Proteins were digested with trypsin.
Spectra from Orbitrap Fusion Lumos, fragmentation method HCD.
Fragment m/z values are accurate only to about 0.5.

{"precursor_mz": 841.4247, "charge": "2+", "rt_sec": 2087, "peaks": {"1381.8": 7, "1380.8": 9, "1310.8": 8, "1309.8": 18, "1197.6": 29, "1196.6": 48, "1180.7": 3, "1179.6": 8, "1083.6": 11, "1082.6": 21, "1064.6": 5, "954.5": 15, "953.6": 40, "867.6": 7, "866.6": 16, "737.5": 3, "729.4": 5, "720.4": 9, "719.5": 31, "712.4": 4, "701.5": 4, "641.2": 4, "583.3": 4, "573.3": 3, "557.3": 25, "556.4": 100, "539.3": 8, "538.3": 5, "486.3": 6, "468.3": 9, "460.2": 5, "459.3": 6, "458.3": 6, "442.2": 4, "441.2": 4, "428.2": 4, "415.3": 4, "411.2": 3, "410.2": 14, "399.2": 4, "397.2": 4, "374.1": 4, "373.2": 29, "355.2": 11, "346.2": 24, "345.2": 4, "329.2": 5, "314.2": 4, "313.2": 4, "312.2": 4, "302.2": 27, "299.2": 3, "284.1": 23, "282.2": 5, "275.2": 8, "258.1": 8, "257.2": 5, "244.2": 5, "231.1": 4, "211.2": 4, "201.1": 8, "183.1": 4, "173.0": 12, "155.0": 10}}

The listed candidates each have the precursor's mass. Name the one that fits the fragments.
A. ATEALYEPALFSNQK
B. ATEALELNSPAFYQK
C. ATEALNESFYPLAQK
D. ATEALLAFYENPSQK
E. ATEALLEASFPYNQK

C, ATEALNESFYPLAQK. Count the b and y ions that match: 8 for A, 9 for B, 16 for C, 11 for D and 11 for E.

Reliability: 99%
Matched peaks:
mz,ion
275.2,y2
346.2,y3
459.3,y4
556.4,y5
719.5,y6
866.6,y7
953.6,y8
1082.6,y9
1196.6,y10
1309.8,y11
1380.8,y12
173.0,b2
302.2,b3
373.2,b4
486.3,b5
729.4,b7
257.2,y2-18
258.1,y2-17
329.2,y3-17
538.3,y5-18
539.3,y5-17
1064.6,y9-18
1179.6,y10-17
155.0,b2-18
284.1,b3-18
355.2,b4-18
468.3,b5-18
583.3,b6-17
712.4,b7-17
345.2,a4
458.3,a5
374.1,b4+i
557.3,y5+i
720.4,y6+i
867.6,y7+i
954.5,y8+i
1083.6,y9+i
1180.7,y10-17+i
1197.6,y10+i
1310.8,y11+i
1381.8,y12+i